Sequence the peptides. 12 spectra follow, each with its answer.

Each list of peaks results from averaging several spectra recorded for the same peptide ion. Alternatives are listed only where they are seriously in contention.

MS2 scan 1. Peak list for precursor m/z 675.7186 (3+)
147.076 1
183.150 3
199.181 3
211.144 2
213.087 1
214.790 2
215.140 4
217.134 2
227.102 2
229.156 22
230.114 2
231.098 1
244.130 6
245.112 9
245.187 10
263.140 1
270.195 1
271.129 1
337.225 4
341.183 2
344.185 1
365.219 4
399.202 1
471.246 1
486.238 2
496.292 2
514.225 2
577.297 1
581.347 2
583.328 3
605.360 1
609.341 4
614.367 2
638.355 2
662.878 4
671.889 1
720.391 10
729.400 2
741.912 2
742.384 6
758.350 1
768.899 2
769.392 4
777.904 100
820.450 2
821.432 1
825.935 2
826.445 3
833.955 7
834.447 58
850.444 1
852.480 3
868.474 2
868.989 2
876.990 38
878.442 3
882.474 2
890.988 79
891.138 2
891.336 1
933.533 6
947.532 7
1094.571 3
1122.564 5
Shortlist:
1. RLPELMSLLRDDDILIL [0.99]
Interpreted peaks:
245.187 y2
270.195 b2
496.292 b4
605.360 b10++
662.878 b11++
720.391 b12++
777.904 b13++
834.447 b14++
890.988 b15++
947.532 b16++
768.899 b13-H2O++
769.392 b13-NH3++
825.935 b14-NH3++
882.474 b15-NH3++
183.150 internal-LP-CO
211.144 internal-LP
227.102 internal-PE
826.445 b14-NH3++ M+1

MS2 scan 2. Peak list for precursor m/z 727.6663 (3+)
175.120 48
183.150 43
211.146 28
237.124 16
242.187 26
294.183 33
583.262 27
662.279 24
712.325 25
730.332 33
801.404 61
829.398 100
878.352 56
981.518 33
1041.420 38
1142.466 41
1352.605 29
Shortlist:
1. RGENWSVPLTYSENDEER [0.90]
Interpreted peaks:
175.120 y1
662.279 y5
878.352 y7
1041.420 y8
1142.466 y9
1352.605 y11
730.332 b6
829.398 b7
712.325 b6-H2O
801.404 a7
183.150 internal-PL-CO
211.146 internal-PL

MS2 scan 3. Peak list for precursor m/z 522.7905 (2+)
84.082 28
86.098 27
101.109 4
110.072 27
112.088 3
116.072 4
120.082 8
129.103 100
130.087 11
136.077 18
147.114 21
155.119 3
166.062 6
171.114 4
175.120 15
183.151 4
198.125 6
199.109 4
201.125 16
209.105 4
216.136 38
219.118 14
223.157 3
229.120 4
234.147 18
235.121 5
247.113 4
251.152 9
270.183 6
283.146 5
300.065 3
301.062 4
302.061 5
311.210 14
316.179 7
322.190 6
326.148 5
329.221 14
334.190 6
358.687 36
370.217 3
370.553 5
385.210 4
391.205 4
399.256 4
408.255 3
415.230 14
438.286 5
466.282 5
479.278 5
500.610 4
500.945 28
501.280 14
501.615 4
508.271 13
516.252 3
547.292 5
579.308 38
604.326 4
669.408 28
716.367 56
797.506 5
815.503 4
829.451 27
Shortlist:
1. SKIHAWFR [0.99]
Interpreted peaks:
175.120 y1
322.190 y2
508.271 y3
579.308 y4
716.367 y5
358.687 y5++
829.451 y6
415.230 y6++
479.278 y7++
216.136 b2
329.221 b3
466.282 b4
198.125 b2-H2O
199.109 b2-NH3
311.210 b3-H2O
438.286 a4
209.105 internal-HA
223.157 internal-IH-CO
251.152 internal-IH
84.082 Imm-K-NH3
86.098 Imm-L/I
101.109 Imm-K
110.072 Imm-H
112.088 Imm-R-NH3
120.082 Imm-F

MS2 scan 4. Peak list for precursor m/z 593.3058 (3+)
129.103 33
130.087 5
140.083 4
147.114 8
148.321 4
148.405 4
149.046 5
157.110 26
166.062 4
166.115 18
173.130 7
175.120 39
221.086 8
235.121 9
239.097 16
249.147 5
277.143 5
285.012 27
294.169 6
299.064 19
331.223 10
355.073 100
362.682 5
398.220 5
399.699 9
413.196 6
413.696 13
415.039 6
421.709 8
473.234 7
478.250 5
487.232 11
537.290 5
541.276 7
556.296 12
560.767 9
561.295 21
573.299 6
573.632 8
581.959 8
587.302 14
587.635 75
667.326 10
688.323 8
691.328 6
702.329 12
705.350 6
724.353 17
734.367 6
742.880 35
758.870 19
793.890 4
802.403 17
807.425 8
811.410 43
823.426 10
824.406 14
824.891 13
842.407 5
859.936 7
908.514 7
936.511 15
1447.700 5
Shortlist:
1. RHPFEGVLHNMERR [0.99]
Interpreted peaks:
175.120 y1
331.223 y2
166.115 y2++
705.350 y5
842.407 y6
421.709 y6++
478.250 y7++
556.296 y9++
742.880 y12++
811.410 y13++
541.276 y13+++
294.169 b2
724.353 b6
362.682 b6++
823.426 b7
936.511 b8
537.290 b9++
1447.700 b12
802.403 b13++
157.110 y1-H2O
573.299 y4-H2O
688.323 y5-NH3
824.406 y6-H2O
413.196 y6-NH3++
734.367 y12-NH3++
277.143 b2-NH3
793.890 b13-NH3++
908.514 a8
587.302 p-H2O+++
587.635 p-NH3+++
235.121 internal-HP

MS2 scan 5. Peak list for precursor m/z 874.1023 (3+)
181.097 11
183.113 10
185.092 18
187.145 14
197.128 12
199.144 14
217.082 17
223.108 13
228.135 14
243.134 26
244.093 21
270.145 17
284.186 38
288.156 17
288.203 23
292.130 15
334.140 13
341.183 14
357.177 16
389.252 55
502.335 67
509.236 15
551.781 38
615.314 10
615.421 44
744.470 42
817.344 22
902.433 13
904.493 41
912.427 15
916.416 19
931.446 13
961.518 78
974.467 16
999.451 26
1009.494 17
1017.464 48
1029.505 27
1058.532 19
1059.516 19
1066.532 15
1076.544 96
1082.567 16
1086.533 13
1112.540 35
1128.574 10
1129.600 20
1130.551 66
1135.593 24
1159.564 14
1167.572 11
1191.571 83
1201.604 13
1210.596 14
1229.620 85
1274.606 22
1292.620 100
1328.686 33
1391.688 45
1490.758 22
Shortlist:
1. SLSAQYEHTIVVTDN(deam)GC(cam)EILTLR [0.99]
Interpreted peaks:
288.203 y2
389.252 y3
502.335 y4
615.421 y5
744.470 y6
904.493 y7
961.518 y8
1076.544 y9
1191.571 y10
1292.620 y11
1391.688 y12
1490.758 y13
1210.596 y21++
288.156 b3
916.416 b8
1017.464 b9
509.236 b9++
1130.551 b10
1229.620 b11
615.314 b11++
1328.686 b12
1058.532 y9-H2O
1059.516 y9-NH3
1274.606 y11-H2O
183.113 b2-H2O
270.145 b3-H2O
341.183 b4-H2O
999.451 b9-H2O
1112.540 b10-H2O
199.144 internal-VV
217.082 internal-TD
243.134 internal-EI
292.130 internal-QY

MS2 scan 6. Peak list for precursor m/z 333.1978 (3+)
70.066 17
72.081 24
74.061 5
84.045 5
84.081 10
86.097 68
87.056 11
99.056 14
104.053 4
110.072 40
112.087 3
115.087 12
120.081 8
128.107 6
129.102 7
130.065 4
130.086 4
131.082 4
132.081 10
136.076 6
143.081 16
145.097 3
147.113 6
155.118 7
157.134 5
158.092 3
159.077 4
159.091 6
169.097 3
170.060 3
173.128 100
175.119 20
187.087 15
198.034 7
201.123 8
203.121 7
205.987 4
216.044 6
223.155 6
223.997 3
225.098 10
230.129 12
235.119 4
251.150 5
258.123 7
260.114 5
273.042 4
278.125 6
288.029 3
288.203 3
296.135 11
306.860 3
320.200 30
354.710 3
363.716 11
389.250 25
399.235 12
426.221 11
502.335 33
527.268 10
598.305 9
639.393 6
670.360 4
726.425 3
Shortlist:
1. SLASHITLR [0.99]
Interpreted peaks:
175.119 y1
288.203 y2
389.250 y3
502.335 y4
639.393 y5
320.200 y5++
726.425 y6
363.716 y6++
399.235 y7++
201.123 b2
158.092 y1-NH3
354.710 y6-H2O++
173.128 a2
131.082 internal-AS-CO
159.077 internal-AS
223.155 internal-HI-CO
225.098 internal-SH
251.150 internal-HI
278.125 internal-ASH-H2O
296.135 internal-ASH
74.061 Imm-T
86.097 Imm-L/I
110.072 Imm-H
112.087 Imm-R-NH3

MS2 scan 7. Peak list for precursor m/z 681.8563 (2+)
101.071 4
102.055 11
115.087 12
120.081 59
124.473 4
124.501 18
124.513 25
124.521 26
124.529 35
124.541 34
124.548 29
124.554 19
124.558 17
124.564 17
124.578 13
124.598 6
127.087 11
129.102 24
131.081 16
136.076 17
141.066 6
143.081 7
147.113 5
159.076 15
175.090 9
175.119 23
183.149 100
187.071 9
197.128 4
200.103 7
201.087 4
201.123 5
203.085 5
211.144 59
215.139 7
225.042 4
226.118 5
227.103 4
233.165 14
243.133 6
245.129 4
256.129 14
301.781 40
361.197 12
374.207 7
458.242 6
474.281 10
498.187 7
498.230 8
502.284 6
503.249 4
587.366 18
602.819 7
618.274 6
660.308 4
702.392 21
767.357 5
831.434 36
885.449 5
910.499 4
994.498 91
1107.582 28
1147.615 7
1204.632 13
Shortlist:
1. SAPLYEDIIWR [0.99]
Interpreted peaks:
175.119 y1
361.197 y2
474.281 y3
587.366 y4
702.392 y5
831.434 y6
994.498 y7
1107.582 y8
1204.632 y9
602.819 y9++
159.076 b2
256.129 b3
141.066 b2-H2O
131.081 a2
374.207 internal-PLY
503.249 internal-PLYE
618.274 internal-PLYED
102.055 Imm-E
136.076 Imm-Y

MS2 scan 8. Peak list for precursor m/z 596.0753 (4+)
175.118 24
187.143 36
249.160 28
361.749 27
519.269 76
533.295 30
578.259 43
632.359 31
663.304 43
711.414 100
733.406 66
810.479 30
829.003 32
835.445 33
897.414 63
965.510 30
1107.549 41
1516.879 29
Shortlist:
1. RQLLAEVQSIC(cam)PPGVTIMNVR [0.90]
Interpreted peaks:
175.118 y1
519.269 y4
632.359 y5
733.406 y6
711.414 b6
810.479 b7
533.295 y10-H2O++

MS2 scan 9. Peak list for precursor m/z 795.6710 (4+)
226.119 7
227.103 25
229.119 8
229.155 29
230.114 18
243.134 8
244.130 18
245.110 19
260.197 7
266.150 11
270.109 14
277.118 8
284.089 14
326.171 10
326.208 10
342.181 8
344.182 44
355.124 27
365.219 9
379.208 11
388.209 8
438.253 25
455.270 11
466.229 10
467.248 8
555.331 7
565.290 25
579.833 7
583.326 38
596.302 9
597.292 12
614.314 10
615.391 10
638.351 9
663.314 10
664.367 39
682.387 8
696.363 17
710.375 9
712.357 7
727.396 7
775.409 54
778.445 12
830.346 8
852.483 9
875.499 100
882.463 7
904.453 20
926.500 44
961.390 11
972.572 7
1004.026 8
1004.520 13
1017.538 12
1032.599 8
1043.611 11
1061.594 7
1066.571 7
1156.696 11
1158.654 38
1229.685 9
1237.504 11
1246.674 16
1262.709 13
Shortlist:
1. SLIDNALYGTQQVADTLFAPSVPYANLGLK [0.90]
Interpreted peaks:
260.197 y2
615.391 y6
778.445 y7
875.499 y8
438.253 y8++
1061.594 y10
1158.654 y11
579.833 y11++
1229.685 y12
1066.571 y20++
614.314 b6
727.396 b7
596.302 b6-H2O
597.292 b6-NH3
710.375 b7-NH3

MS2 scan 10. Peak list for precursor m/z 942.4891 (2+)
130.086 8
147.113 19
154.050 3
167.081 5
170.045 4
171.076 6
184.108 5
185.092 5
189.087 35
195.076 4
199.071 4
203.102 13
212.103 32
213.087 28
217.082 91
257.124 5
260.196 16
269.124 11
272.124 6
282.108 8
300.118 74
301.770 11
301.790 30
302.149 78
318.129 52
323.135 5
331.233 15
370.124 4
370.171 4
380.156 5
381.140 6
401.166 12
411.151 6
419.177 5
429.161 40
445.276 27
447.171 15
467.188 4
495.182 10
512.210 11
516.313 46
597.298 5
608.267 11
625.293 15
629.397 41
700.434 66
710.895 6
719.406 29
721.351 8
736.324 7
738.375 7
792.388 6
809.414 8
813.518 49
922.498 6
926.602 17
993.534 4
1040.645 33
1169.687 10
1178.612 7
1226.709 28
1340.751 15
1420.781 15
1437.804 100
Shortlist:
1. SETEPNGENLLALANALK [0.99]
Interpreted peaks:
147.113 y1
260.196 y2
331.233 y3
445.276 y4
516.313 y5
629.397 y6
700.434 y7
813.518 y8
926.602 y9
1040.645 y10
1169.687 y11
1226.709 y12
1340.751 y13
1437.804 y14
719.406 y14++
217.082 b2
318.129 b3
447.171 b4
130.086 y1-NH3
1420.781 y14-NH3
710.895 y14-NH3++
199.071 b2-H2O
300.118 b3-H2O
429.161 b4-H2O
189.087 a2
419.177 a4
184.108 internal-PN-CO
212.103 internal-PN
257.124 internal-ANA
269.124 internal-PNG
512.210 internal-PNGEN
625.293 internal-PNGENL

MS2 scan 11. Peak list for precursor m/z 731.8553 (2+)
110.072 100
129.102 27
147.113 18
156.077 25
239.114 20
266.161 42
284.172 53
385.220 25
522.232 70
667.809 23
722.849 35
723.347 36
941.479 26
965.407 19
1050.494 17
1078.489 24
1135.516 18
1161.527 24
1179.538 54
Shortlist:
1. RYSDGSANNLTHK [0.90]
Interpreted peaks:
147.113 y1
284.172 y2
385.220 y3
941.479 y9
522.232 b4
965.407 b9
1078.489 b10
1179.538 b11
129.102 y1-H2O
266.161 y2-H2O
1161.527 b11-H2O
1050.494 a10
722.849 p-H2O++
723.347 p-NH3++
239.114 internal-TH
110.072 Imm-H

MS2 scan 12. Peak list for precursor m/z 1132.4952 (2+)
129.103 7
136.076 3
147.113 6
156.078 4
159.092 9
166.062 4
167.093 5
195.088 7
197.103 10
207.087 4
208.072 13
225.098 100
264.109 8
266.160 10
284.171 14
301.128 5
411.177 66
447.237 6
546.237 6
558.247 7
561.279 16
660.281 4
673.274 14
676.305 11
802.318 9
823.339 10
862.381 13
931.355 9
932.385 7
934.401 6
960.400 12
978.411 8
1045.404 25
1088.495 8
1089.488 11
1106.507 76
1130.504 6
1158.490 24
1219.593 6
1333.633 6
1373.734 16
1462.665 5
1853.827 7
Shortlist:
1. SHWFDEENIPFWDNYHK [0.99]
Interpreted peaks:
147.113 y1
284.171 y2
447.237 y3
561.279 y4
676.305 y5
862.381 y6
1106.507 y8
1219.593 y9
1333.633 y10
1462.665 y11
1853.827 y14
225.098 b2
411.177 b3
558.247 b4
673.274 b5
802.318 b6
931.355 b7
1045.404 b8
1158.490 b9
129.103 y1-H2O
266.160 y2-H2O
1088.495 y8-H2O
1089.488 y8-NH3
207.087 b2-H2O
197.103 a2
1130.504 a9
301.128 internal-YH
546.237 internal-PFWD
660.281 internal-PFWDN
823.339 internal-PFWDNY
136.076 Imm-Y
159.092 Imm-W

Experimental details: In terms of species, the sample is from Escherichia coli. Tandem mass spectra were obtained by HCD.